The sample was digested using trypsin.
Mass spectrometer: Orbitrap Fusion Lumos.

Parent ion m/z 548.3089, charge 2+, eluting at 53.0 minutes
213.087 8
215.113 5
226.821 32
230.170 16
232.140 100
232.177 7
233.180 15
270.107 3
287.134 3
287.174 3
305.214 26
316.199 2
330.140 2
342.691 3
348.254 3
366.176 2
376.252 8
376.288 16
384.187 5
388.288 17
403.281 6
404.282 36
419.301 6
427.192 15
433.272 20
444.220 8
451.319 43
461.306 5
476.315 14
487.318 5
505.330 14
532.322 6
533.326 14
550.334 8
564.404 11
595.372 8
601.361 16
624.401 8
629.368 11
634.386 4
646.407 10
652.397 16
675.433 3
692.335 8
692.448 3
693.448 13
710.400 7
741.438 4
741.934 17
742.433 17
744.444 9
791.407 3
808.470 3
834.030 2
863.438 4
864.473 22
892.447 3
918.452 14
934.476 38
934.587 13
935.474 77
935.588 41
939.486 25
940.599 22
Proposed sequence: (+304.21)-VTFPDGR
Assignment confidence: favoured, 70%
Measured neutral mass: 1094.603 Da
Matched peaks:
213.087 8 unknown
215.113 5 y2-NH3
226.821 32 unknown
230.170 16 unknown
232.140 100 y2
232.177 7 unknown
233.180 15 unknown
270.107 3 internal PDG
287.134 3 unknown
287.174 3 unknown
305.214 26 cleaved tag
316.199 2 unknown
330.140 2 y3-NH3
342.691 3 unknown
348.254 3 unknown
366.176 2 unknown
376.252 8 unknown
376.288 16 a1
384.187 5 unknown
388.288 17 unknown
403.281 6 unknown
404.282 36 b1
419.301 6 unknown
427.192 15 y4-NH3
433.272 20 unknown
444.220 8 y4
451.319 43 unknown
461.306 5 unknown
476.315 14 unknown
487.318 5 b2-H2O
505.330 14 b2
532.322 6 unknown
533.326 14 unknown
550.334 8 unknown
564.404 11 unknown
595.372 8 unknown
601.361 16 unknown
624.401 8 a3
629.368 11 unknown
634.386 4 b3-H2O
646.407 10 unknown
652.397 16 b3
675.433 3 unknown
692.335 8 y6
692.448 3 unknown
693.448 13 unknown
710.400 7 unknown
741.438 4 unknown
741.934 17 unknown
742.433 17 unknown
744.444 9 unknown
791.407 3 unknown
808.470 3 unknown
834.030 2 unknown
863.438 4 unknown
864.473 22 b5
892.447 3 unknown
918.452 14 unknown
934.476 38 unknown
934.587 13 unknown
935.474 77 unknown
935.588 41 unknown
939.486 25 unknown
940.599 22 unknown